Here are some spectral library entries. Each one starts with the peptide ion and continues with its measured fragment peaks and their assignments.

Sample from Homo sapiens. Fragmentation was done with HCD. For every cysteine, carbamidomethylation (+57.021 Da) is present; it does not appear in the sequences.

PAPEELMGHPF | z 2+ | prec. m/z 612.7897
1127.523 58 (y10)
1056.484 678 (y9)
1030.435 45
963.449 149 (b9 isotope)
962.446 146 (b9)
959.438 63 (y8)
830.393 217 (y7)
812.373 44 (y7-18)
794.350 304
768.434 59
766.361 49
724.428 192
701.343 106 (y6)
688.414 68
588.263 158 (y5)
568.256 38
551.335 229
528.746 512 (y9^2+)
469.229 55 (internal PEEL)
457.221 142 (y4)
447.179 37
439.215 47 (internal LMGH)
434.358 37
371.140 45
357.070 68
356.147 186 (internal PEE)
355.073 38
326.130 36 (internal MGH)
310.177 35
279.134 131
267.269 34
263.140 1000 (y2)
249.126 34
227.103 329 (internal PE)
199.108 185 (internal PE-28)
183.149 39
169.098 577 (b2)
141.103 585 (a2)
120.081 68 (imm F)
110.072 40 (imm H)
Conf.: 99%

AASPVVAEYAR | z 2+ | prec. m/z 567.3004
991.522 48 (y9)
904.487 229 (y8)
817.420 32
807.434 221 (y7)
730.364 20
708.366 1000 (y6)
691.347 18 (y6-17)
609.298 578 (y5)
538.261 155 (y4)
496.270 17
487.258 43 (y9-18^2+)
464.957 21
452.747 104 (y8^2+)
426.233 17 (b5)
409.218 159 (y3)
392.192 22 (y3-17)
383.228 25 (internal SPVV)
367.233 17 (internal PVVA)
365.218 20
355.233 25
296.197 76 (internal PVV)
284.160 132 (internal SPV)
266.149 258 (internal SPV-18)
246.156 27 (y2)
238.155 31
230.113 67 (b3)
229.128 15 (y2-17)
197.128 249 (internal PV)
187.071 32
185.092 111 (internal SP)
175.119 75 (y1)
171.149 27
169.133 328 (internal PV-28)
167.081 31 (internal SP-18)
159.076 25 (internal AS)
157.097 86 (internal SP-28)
143.081 126 (b2)
139.087 15
136.076 17 (imm Y)
115.087 77 (a2)
Conf.: 99%

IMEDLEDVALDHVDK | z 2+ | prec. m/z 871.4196
1497.704 350 (y13)
1479.698 100 (y13-18)
1368.658 279 (y12)
1253.632 239 (y11)
1140.557 595 (y10)
1122.539 109 (y10-18)
1013.508 88
1011.510 554 (y9)
896.484 349 (y8)
846.355 98 (b7)
815.377 159 (y14^2+ isotope)
814.874 116 (y14^2+)
797.415 647 (y7)
750.368 138 (y13^2+ 2nd isotope)
749.863 130 (y13^2+ isotope)
749.357 101 (y13^2+)
740.353 99 (y13-18^2+)
726.377 319 (y6)
651.308 100
613.294 313 (y5)
574.294 123
536.282 77
498.267 462 (y4)
489.201 379 (b4)
471.245 79
461.206 79 (a4)
376.117 345 (internal MED)
374.174 106 (b3)
361.208 123 (y3)
358.162 173 (internal EDL)
352.161 92 (internal DHV)
340.151 83 (internal EDL-18)
262.140 184 (y2)
261.091 144 (internal ME)
245.132 536 (b2)
245.078 129 (internal ED)
217.137 1000 (a2)
169.134 480
147.113 85 (y1)
110.072 88 (imm H)
Conf.: 99%